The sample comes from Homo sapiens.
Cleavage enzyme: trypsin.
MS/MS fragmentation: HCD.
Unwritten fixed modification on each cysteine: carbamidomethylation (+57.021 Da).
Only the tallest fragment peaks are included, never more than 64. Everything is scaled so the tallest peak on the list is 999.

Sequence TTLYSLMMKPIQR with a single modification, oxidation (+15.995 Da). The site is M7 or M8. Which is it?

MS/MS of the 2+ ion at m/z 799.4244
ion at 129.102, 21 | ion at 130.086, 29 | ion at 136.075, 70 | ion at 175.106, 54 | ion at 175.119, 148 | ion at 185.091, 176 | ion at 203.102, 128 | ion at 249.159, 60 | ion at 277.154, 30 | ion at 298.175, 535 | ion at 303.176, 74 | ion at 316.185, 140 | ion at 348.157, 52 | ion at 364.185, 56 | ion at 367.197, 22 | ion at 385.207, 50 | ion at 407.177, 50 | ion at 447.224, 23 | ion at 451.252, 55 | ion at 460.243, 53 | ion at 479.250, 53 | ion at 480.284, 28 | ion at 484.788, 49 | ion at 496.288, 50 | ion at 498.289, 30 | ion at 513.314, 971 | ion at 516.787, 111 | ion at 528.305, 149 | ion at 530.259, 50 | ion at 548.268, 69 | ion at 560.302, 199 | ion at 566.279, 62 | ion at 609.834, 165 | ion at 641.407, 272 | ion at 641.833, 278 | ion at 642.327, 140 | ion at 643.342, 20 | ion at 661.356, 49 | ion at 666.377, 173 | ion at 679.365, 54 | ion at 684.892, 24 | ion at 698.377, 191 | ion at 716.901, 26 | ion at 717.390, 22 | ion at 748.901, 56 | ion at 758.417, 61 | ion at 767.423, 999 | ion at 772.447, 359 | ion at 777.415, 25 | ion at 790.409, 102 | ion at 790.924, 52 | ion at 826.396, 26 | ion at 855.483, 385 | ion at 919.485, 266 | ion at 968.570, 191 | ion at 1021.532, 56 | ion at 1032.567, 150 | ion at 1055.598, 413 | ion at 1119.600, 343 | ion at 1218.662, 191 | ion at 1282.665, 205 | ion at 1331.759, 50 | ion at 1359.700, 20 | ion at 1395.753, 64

y6 at 772.447 and b7 at 826.396 can be matched with the modification on M7, but not with it on M8. The location is M7: TTLYSLM[+15.9949]MKPIQR.

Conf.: 99%
Peak annotations:
136.075 → Y immonium
175.106 → a2
175.119 → y1
185.091 → b2-18
203.102 → b2
249.159 → LY-28 internal
277.154 → LY internal
298.175 → b3-18
303.176 → y2
316.185 → b3
348.157 → SLM[+15.9949] internal
364.185 → LYS internal
407.177 → M[+15.9949]MK internal
451.252 → a4
460.243 → y7(2+)
479.250 → b4
484.788 → y8-64(2+)
496.288 → y4-17
513.314 → y4
516.787 → y8(2+)
528.305 → y9-64(2+)
548.268 → b5-18
560.302 → y9(2+)
566.279 → b5
609.834 → y10-64(2+)
641.407 → y5
641.833 → y10(2+)
661.356 → b6-18
666.377 → y11-64(2+)
679.365 → b6
698.377 → y11(2+)
716.901 → y12-64(2+)
748.901 → y12(2+)
767.423 → p-64(2+)
772.447 → y6
826.396 → b7
855.483 → y7-64
919.485 → y7
968.570 → y8-64
1021.532 → b9-64
1032.567 → y8
1055.598 → y9-64
1119.600 → y9
1218.662 → y10-64
1282.665 → y10
1395.753 → y11